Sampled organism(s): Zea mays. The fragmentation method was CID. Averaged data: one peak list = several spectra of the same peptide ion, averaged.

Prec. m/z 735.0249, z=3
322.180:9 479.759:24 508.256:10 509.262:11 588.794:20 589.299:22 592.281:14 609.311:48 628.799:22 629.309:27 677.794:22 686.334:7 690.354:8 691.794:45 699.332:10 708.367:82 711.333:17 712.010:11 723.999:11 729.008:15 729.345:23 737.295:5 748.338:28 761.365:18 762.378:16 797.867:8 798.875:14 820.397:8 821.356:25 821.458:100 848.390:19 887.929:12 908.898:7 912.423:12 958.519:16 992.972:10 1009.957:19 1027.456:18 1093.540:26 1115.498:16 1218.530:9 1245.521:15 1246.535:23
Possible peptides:
1. ALDETRPEDSMHLVTWFR 99%
Elemental formula: C97H147N27O30S; Explained intensity: 67%; Cleavages seen: 12 of 17
Identified fragments:
- y2+, 322.18
- y7++, 479.76
- y3+, 508.26
- y9++, 588.79
- y9++ isotope, 589.30
- y4-NH3+, 592.28
- y4+, 609.31
- b6+, 686.33
- y5-H2O+, 690.35
- b12++, 691.79
- y5+, 708.37
- y17+++, 711.33
- parent-H2O+++, 729.01
- parent-NH3+++, 729.35
- b13++, 748.34
- b14++, 797.87
- y6+, 821.46
- b15++, 848.39
- y14++, 887.93
- b8+, 912.42
- y7+, 958.52
- y16++, 1009.96
- b9+, 1027.46
- b11+, 1245.52